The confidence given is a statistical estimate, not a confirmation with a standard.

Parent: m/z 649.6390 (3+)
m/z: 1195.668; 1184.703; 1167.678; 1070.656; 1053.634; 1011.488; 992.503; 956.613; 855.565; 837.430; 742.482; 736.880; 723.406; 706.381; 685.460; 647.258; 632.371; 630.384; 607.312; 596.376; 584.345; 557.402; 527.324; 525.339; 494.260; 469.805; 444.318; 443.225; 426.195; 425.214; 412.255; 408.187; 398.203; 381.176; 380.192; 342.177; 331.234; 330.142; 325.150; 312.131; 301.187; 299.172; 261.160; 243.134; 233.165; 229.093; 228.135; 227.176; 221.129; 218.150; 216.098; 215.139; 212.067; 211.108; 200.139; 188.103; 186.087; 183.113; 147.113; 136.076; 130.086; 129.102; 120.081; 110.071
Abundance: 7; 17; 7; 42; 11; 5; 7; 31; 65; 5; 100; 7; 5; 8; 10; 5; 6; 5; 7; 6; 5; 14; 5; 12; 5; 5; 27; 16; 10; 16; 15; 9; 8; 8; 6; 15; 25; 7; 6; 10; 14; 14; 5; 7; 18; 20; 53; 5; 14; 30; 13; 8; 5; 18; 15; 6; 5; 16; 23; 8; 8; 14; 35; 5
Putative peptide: TFGC[Carbamidomethyl]GAAVATSSMVTEMVK
P(correct): 90%
Not ruled out: none in contention
Theoretical neutral mass: 1945.8948 Da
Share of listed intensity explained: 13%
Bonds covered: 5 of 18
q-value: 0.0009
Protein: Fe-S cluster assembly scaffold protein NifU (nifU, A0A857DHR8)
Position in protein: 55-73
Measured neutral mass: 1945.895 Da
Peaks accounted for: {"120.081": "Imm-F", "129.102": "y1-H2O", "130.086": "y1-NH3", "147.113": "y1", "221.129": "a2", "607.312": "y5", "647.258": "b7-H2O", "706.381": "y6", "837.430": "y7", "1011.488": "y9"}
Another precursor seems to contribute: INNTLGQILLAK/2 at m/z 649.40, with y2 218.150, b2 228.135, y3 331.234, b3 342.177, b4 443.225, y4 444.318, y5 557.402, y6 685.460, y7 742.482, y8 855.565, y9 956.613, y10 1070.656, y11 1184.703

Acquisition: The protein sample was treated with trypsin for digestion. Instrument = Orbitrap Exploris 480; fragmentation = HCD.